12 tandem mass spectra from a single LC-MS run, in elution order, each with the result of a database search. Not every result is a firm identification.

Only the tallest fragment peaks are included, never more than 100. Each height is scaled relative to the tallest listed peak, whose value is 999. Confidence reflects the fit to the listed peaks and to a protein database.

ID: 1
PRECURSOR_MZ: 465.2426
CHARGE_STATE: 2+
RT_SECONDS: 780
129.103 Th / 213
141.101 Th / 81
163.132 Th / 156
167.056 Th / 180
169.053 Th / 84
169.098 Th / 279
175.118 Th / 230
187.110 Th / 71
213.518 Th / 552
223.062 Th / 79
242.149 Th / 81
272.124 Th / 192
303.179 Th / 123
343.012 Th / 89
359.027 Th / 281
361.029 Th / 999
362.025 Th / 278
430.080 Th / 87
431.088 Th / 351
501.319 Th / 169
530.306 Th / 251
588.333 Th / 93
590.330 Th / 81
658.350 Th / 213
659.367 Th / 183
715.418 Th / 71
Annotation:
175.118  y1
272.124  b3
303.179  y2
530.306  y4
658.350  y5
Peptide candidates:
1. GDVQNIQR	0.98
Bonds covered: 4 of 7

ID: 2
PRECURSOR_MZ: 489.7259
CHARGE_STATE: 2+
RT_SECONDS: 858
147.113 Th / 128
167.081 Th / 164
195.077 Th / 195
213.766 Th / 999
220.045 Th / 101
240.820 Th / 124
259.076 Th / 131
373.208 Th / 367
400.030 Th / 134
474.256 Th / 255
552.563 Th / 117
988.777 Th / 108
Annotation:
147.113  y1
259.076  b2-H2O
373.208  y3
474.256  y4
Peptide candidates:
1. EM(+15.99)DITPEK	0.90
Bonds covered: 3 of 7
Protein's organism: Mycobacterium tuberculosis

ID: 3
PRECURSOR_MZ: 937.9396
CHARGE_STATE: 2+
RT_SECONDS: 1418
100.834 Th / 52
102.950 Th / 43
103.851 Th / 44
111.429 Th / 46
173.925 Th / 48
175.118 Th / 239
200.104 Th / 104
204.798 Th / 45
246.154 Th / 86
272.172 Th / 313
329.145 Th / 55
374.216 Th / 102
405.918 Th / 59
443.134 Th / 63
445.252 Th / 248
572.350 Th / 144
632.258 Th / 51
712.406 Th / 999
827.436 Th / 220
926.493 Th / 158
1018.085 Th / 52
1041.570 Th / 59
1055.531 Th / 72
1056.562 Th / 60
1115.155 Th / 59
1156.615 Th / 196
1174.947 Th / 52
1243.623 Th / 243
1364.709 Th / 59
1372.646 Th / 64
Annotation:
175.118  y1
200.104  b3
246.154  y2
374.216  y3
445.252  y4
632.258  b7
712.406  y7
827.436  y8
926.493  y9
1055.531  y10
1156.615  y11
1243.623  y12
1372.646  y13
Peptide candidates:
1. GAASSEESTEVDPAVAQAR	0.99
Bonds covered: 12 of 18
Protein's organism: Mycobacterium tuberculosis

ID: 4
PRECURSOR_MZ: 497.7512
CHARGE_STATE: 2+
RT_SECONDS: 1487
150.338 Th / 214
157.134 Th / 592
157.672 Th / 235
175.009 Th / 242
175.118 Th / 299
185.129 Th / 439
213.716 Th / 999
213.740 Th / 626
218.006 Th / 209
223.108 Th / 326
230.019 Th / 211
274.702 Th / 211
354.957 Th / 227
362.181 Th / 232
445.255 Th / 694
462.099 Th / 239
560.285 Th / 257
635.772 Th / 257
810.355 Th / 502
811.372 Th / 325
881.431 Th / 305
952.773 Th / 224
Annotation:
157.134  a2
175.118  y1
185.129  b2
362.181  y6++
445.255  y4
560.285  y5
881.431  y8
Peptide candidates:
1. LASYDGVNR	0.99
Bonds covered: 6 of 8
Protein's organism: Mycobacterium tuberculosis

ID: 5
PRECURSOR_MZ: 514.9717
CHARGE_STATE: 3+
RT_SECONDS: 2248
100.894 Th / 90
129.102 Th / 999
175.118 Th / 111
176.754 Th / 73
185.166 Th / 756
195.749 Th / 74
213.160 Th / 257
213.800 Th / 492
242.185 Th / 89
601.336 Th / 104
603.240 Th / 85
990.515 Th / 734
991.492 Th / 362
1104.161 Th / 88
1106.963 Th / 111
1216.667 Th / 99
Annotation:
175.118  y1
185.166  a2
213.160  b2
242.185  internal IK
601.336  y5
990.515  y8
Peptide candidates:
1. LVVIKPYEANQLR	0.90
Bonds covered: 4 of 12
Protein's organism: Mycobacterium tuberculosis

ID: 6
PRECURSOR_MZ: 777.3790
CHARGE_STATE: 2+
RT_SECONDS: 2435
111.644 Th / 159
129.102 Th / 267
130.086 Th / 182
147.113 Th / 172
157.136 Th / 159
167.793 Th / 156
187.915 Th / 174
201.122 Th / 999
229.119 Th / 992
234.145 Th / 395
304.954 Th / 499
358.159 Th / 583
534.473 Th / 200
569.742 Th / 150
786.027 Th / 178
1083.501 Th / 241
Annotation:
129.102  y1-H2O
130.086  y1-NH3
147.113  y1
201.122  a2
229.119  b2
234.145  y2
358.159  b3
1083.501  y9
Peptide candidates:
1. DLELAC(+57.02)DKFEVSK	0.90
Bonds covered: 5 of 12
Protein's organism: Mycobacterium tuberculosis

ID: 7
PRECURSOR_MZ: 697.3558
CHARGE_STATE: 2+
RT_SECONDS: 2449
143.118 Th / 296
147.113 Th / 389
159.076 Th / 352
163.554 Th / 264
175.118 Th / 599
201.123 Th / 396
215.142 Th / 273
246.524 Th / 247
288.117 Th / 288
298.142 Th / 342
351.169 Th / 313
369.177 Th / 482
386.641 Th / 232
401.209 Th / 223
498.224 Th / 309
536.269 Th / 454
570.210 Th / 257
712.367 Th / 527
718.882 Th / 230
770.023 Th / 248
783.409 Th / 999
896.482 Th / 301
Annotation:
147.113  y1
159.076  internal SA
201.123  y2-NH3
288.117  internal SAE
298.142  b3
351.169  b4-H2O
369.177  b4
498.224  b5
712.367  y7
783.409  y8
896.482  y9
Peptide candidates:
1. (-17.03)-QVSAEIAAQSAHAK	0.90
Bonds covered: 6 of 13

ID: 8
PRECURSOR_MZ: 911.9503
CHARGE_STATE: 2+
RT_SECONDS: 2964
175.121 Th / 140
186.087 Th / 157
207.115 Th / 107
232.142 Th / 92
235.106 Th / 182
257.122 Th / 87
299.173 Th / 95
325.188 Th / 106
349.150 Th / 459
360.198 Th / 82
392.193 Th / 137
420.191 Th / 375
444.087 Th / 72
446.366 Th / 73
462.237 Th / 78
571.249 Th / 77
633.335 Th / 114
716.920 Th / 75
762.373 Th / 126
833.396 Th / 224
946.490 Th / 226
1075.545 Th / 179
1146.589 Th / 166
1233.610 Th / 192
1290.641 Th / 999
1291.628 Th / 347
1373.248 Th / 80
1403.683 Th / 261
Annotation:
175.121  y1
186.087  internal AN
207.115  a2
232.142  y2
235.106  b2
299.173  internal NAI
349.150  b3
360.198  y3
392.193  a4
420.191  b4
633.335  y6
762.373  y7
833.396  y8
946.490  y9
1075.545  y10
1146.589  y11
1233.610  y12
1290.641  y13
Peptide candidates:
1. YANAIGSAELAESSVQGR	0.99
Bonds covered: 14 of 17
Protein's organism: Mycobacterium tuberculosis

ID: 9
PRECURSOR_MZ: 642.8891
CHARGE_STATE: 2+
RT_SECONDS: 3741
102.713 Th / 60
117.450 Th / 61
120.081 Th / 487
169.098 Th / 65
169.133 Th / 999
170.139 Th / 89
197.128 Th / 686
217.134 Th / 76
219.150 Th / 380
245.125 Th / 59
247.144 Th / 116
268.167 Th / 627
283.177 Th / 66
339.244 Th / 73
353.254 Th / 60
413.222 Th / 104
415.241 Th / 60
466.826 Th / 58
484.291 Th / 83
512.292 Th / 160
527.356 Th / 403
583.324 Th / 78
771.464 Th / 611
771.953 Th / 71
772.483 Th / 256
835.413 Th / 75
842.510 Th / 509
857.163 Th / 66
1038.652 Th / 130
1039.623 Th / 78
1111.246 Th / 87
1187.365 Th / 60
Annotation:
120.081  immonium F
219.150  a2
247.144  b2
268.167  internal PVA
527.356  y5
771.464  y7
842.510  y8
Peptide candidates:
1. VFPVAPFPAVIK	0.90
Bonds covered: 4 of 11
Protein's organism: Mycobacterium tuberculosis

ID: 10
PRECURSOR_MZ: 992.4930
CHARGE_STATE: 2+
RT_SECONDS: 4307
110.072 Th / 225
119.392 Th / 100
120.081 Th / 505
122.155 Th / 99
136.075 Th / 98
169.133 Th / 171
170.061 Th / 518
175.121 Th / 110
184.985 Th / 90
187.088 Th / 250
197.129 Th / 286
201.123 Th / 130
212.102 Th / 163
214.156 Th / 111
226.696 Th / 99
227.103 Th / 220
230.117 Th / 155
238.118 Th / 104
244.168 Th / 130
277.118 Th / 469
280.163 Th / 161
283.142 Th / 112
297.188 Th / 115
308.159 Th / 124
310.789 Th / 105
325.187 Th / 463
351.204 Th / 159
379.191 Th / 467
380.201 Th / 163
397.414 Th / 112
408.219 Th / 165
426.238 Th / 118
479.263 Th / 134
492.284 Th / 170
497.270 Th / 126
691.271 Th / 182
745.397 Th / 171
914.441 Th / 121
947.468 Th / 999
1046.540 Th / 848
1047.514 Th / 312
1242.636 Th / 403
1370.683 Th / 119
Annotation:
120.081  immonium F
277.118  y2-H2O
325.187  internal PVQ
497.270  internal PVQTA
745.397  b7
947.468  b9
1046.540  b10
1242.636  b12
1370.683  b13
Peptide candidates:
1. RLDAAFASDVPVQTAFEF	0.90
Bonds covered: 5 of 17
Protein's organism: Mycobacterium tuberculosis

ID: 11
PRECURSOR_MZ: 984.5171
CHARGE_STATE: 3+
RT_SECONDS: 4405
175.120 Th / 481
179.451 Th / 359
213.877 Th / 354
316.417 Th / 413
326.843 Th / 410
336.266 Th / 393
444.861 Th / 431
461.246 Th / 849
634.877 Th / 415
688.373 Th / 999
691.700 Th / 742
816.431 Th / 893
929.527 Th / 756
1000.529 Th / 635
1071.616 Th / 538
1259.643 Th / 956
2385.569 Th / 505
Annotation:
175.120  y1
461.246  y5
688.373  y8
816.431  y9
929.527  y10
1259.643  y14
Peptide candidates:
1. TADVRPGDDVAIVGLGGVGMAALQGAVSAGAR	0.60

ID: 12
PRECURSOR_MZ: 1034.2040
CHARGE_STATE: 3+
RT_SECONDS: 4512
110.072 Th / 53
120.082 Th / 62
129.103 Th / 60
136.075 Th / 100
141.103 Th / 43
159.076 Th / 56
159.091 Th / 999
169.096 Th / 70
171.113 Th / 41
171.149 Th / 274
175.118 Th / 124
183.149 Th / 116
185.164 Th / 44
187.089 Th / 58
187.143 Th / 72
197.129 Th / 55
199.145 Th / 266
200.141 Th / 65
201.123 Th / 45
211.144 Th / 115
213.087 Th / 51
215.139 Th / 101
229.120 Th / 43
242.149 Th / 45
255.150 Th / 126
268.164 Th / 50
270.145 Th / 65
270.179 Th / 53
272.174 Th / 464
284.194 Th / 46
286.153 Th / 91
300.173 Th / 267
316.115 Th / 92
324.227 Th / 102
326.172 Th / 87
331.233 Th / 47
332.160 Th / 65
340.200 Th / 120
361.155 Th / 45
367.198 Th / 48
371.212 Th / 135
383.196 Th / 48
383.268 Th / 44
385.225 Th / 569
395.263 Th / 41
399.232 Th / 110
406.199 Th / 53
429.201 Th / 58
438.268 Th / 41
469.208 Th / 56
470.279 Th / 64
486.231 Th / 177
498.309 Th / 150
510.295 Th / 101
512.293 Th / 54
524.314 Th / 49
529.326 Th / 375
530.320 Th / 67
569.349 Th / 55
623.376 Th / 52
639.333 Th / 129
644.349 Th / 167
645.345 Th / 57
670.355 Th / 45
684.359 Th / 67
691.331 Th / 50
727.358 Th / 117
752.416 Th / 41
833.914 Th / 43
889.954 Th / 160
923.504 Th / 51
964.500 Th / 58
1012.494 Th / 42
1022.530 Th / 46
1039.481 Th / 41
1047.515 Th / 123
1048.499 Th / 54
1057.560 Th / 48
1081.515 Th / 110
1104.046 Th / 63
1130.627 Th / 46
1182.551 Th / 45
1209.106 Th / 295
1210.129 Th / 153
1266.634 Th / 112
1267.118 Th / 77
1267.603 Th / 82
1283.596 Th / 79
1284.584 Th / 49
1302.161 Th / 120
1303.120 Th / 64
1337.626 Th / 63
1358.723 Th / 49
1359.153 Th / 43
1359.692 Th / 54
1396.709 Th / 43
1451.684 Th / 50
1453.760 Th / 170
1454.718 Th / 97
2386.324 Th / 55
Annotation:
159.091  immonium W
171.113  internal GL
171.149  a2
175.118  y1
183.149  internal PL-CO
199.145  b2
201.123  internal DL-CO
211.144  internal PL
213.087  internal DP
229.120  internal DL
272.174  y2
286.153  internal VW
300.173  internal WL
316.115  internal AED
324.227  internal PLI
326.172  internal DPL
371.212  internal WLA
383.196  internal LPDG
385.225  b3
429.201  internal IAED
470.279  internal VWLA
498.309  b4
512.293  y4-NH3
529.326  y4
569.349  b5
639.333  internal PLIAED
644.349  y5
684.359  b6
889.954  y16++
1047.515  y19++
1104.046  y20++
1209.106  y22++
1266.634  y23++
1302.161  y24++
1396.709  y12
1453.760  y13
1454.718  b27-H2O++
Peptide candidates:
1. VVWLADPLIAEDLPDGLPEALNDDTRPR	0.99
Bonds covered: 14 of 27
Protein's organism: Mycobacterium tuberculosis

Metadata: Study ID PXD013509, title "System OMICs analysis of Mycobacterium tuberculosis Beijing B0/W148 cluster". Derived from Mycobacterium tuberculosis. Sample conditions: material: cells; medium: Middlebrook 7H9 with OADC; extract: whole-cell lysate, in-gel trypsin digest. Proteolytic enzyme: trypsin. The instrument was Q Exactive.